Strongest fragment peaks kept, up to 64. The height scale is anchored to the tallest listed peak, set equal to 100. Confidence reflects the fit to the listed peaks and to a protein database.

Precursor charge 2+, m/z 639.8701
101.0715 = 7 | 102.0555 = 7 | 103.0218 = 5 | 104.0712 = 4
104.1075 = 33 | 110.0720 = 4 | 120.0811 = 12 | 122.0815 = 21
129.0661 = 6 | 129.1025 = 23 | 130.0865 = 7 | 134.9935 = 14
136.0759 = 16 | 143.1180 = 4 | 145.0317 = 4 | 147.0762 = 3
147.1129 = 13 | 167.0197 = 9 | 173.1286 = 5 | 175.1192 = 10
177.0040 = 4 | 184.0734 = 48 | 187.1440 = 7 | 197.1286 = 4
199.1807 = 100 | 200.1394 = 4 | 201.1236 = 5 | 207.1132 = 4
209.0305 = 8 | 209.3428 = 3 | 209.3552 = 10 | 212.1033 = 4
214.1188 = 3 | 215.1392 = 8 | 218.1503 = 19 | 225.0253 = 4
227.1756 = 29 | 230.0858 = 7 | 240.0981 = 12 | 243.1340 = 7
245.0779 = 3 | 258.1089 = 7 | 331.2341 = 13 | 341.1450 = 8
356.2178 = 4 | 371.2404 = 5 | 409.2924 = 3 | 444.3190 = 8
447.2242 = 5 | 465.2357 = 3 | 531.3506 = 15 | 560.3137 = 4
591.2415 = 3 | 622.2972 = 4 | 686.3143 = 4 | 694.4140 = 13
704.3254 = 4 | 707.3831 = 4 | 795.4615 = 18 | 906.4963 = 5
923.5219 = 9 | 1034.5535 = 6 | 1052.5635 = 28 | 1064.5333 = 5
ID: LIEQTYSLIAK (0.99)
PTMs: none; Calculated mass: 1277.7231 Da; Precursor mass error: +2.0 ppm; Matched intensity: 57%; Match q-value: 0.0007; Neutral mass: 1277.726 Da
Ion assignments:
- a2, 199.1807
- b2, 227.1756
- y9, 1052.5635
- y1-H2O, 129.1025
- y2, 218.1503
- y7, 795.4615
- imm(Y), 136.0759
- y5, 531.3506
- y3, 331.2341
- y1, 147.1129
- y6, 694.4140
- internal EQ-H2O, 240.0981
- y8, 923.5219
- y4, 444.3190
- internal IE-CO, 215.1392
- imm(E), 102.0555
- internal EQ, 258.1089
- imm(Q), 101.0715
- y1-NH3, 130.0865
- internal IE, 243.1340
- y9-H2O, 1034.5535
- y8-NH3, 906.4963
- y2-NH3, 201.1236
- y2-H2O, 200.1394
- b3, 356.2178
- internal TYSL, 465.2357

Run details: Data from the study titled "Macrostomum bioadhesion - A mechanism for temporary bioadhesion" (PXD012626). Taxon: Macrostomum lignano. Sample conditions: strain: DV1. Protease used: trypsin. Run on Q Exactive, fragmented with HCD.